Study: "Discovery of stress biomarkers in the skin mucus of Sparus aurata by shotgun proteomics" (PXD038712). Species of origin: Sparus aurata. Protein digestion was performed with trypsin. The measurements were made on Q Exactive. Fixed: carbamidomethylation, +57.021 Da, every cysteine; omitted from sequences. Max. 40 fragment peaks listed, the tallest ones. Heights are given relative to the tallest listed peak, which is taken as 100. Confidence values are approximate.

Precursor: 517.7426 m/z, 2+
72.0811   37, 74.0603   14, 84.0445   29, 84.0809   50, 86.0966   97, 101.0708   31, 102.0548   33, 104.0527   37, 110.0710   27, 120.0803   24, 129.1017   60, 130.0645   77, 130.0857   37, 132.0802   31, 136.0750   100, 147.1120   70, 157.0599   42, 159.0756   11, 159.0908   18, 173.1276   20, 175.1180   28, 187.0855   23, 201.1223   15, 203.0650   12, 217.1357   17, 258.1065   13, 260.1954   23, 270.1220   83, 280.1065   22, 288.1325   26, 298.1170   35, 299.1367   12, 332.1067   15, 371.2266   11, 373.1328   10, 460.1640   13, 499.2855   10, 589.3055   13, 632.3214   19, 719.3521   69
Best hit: EWSDEQLK
Assignment confidence: near certain
Bonds covered: 4 of 7
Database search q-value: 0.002
From protein: peptidylprolyl isomerase (FKBP3, A0A671YNT9)
Location: 10-17
Species: Sparus aurata
Neutral mass: 1033.471 Da
Residues whose order the peaks leave open: E1-W2, D4-Q6
Peak annotations: 84.0445 [E-H2O immonium]; 84.0809 [K-NH3 immonium]; 86.0966 [L/I immonium]; 101.0708 [Q immonium]; 102.0548 [a1]; 129.1017 [y1-H2O]; 130.0857 [y1-NH3]; 147.1120 [y1]; 159.0908 [W immonium]; 260.1954 [y2]; 288.1325 [a2]; 298.1170 [b2-H2O]; 332.1067 [internal SDE]; 371.2266 [y3-NH3]; 373.1328 [internal DEQ]; 460.1640 [internal SDEQ]; 499.2855 [y4-H2O]; 632.3214 [y5]; 719.3521 [y6]